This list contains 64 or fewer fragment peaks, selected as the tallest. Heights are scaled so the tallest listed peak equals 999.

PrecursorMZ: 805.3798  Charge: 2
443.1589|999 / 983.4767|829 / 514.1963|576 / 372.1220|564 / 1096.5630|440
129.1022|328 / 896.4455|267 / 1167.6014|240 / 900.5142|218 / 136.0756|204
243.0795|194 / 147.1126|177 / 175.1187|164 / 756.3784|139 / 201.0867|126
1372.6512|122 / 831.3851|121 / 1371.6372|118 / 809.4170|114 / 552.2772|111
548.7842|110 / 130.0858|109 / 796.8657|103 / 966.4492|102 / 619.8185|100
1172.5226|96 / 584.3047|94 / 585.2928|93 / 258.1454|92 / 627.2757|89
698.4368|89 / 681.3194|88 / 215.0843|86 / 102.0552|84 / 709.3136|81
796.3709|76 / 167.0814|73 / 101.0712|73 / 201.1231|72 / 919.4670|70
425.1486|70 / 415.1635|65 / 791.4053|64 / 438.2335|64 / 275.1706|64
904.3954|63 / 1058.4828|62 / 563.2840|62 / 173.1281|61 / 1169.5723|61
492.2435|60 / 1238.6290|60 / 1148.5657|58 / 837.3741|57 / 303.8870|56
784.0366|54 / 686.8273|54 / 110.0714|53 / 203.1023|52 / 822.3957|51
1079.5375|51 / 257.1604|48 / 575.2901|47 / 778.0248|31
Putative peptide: [Gln->pyro-Glu]-QMEAALSSKENYQK
Confidence: 99%
Modified residues: cyclisation to pyroglutamate on the N-terminus | Formula: C68H108N18O25S | Monoisotopic mass: 1608.7454 Da | Mass error: -0.2 ppm | Intensity explained: 78% | Bonds covered: 12 of 13 | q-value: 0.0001
Matched peaks: 101.0712 (imm(Q)), 102.0552 (imm(E)), 129.1022 (y1-H2O+), 130.0858 (y1-NH3+), 136.0756 (imm(Y)), 147.1126 (y1+), 173.1281 (LS-CO internal), 201.0867 (EA internal), 201.1231 (LS internal), 215.0843 (a2+), 243.0795 (b2+), 257.1604 (y2-H2O+), 258.1454 (y2-NH3+), 275.1706 (y2+), 372.1220 (b3+), 415.1635 (a4+), 425.1486 (b4-H2O+), 438.2335 (y3+), 443.1589 (b4+), 492.2435 (y8++), 514.1963 (b5+), 548.7842 (y9++), 552.2772 (y4+), 584.3047 (y10++), 619.8185 (y11++), 627.2757 (b6+), 681.3194 (y5+), 791.4053 (y6-H2O+), 796.3709 (precursor-H2O++), 796.8657 (precursor-NH3++), 809.4170 (y6+), 896.4455 (y7+), 966.4492 (y8-NH3+), 983.4767 (y8+), 1058.4828 (b10+), 1079.5375 (y9-NH3+), 1096.5630 (y9+), 1167.6014 (y10+), 1172.5226 (b11+), 1238.6290 (y11+)

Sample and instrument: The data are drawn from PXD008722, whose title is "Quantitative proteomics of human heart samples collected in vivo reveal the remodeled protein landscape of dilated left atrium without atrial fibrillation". Sample species: Homo sapiens. Recorded for this sample: material: right atrium biopsy; clinical group: mitral valve regurgitation; fraction: 10. The peptides come from proteins digested with trypsin. The instrument was Q Exactive, and the fragmentation method was HCD.